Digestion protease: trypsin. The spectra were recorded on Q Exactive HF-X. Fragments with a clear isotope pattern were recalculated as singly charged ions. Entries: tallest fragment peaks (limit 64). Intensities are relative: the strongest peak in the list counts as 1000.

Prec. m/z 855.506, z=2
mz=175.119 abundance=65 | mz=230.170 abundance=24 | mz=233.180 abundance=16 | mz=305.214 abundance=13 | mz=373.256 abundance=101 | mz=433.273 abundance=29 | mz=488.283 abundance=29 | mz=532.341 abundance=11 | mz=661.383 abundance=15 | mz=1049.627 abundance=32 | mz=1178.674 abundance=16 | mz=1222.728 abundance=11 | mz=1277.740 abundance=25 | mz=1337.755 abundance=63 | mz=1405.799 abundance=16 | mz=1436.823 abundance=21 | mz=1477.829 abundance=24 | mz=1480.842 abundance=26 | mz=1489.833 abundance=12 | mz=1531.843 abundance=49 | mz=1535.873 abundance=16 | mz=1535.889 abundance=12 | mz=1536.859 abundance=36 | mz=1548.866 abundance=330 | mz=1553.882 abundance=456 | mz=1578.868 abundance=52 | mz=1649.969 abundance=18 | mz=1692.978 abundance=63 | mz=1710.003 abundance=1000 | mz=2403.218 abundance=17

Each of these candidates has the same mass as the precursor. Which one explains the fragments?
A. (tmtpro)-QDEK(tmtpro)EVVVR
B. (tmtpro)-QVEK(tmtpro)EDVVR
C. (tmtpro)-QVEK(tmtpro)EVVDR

B fits best. Matched b and y ions per candidate: 7 for A, 13 for B and 10 for C.

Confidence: high, 99%
Marked peaks:
parent 1710.003
y3 373.256
y1 175.119
b6 1337.755
y6 1049.627
b1 433.273
y4 488.283
y8 1277.740
b7 1436.823
y7 1178.674
b3 661.383
cleaved tag 305.214
b8 1535.889
b2 532.341
b5 1222.728